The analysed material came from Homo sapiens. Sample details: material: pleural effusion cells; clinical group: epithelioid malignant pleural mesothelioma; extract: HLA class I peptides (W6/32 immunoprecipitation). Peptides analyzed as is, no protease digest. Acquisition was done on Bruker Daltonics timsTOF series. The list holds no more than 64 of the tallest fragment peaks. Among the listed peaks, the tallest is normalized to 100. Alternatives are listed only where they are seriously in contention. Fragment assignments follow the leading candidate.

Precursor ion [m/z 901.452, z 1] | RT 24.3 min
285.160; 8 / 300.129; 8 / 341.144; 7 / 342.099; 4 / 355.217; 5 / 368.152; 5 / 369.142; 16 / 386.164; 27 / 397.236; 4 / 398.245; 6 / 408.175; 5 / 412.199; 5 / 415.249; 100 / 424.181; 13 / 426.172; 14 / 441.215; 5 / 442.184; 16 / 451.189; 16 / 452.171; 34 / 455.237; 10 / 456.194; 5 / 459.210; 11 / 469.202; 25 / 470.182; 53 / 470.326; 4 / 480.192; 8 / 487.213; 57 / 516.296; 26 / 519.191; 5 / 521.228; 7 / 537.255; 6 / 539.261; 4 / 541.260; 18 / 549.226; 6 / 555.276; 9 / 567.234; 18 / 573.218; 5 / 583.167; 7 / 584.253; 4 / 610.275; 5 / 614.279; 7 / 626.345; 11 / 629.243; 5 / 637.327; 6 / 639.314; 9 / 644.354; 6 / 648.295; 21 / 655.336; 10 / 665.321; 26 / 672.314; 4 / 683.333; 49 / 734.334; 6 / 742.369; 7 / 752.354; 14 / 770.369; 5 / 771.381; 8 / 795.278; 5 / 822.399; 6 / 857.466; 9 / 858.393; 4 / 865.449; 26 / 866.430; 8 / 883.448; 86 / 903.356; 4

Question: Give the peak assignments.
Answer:
  368.152 b4-H2O
  369.142 b4-NH3
  386.164 b4
  397.236 y4-H2O
  415.249 y4
  459.210 a5
  469.202 b5-H2O
  470.182 b5-NH3
  487.213 b5
  516.296 y5
  567.234 b6-NH3
  584.253 b6
  626.345 y7-H2O
  644.354 y7
  655.336 a7
  665.321 b7-H2O
  683.333 b7
  742.369 a8
  752.354 b8-H2O
  770.369 b8
  883.448 precursor-H2O

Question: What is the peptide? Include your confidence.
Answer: QEGATPVSL (99%)

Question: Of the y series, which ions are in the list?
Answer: y4, y5 and y7.

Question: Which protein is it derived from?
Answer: A-kinase anchor protein 13 (AKAP13, Q12802), residues 198 to 206.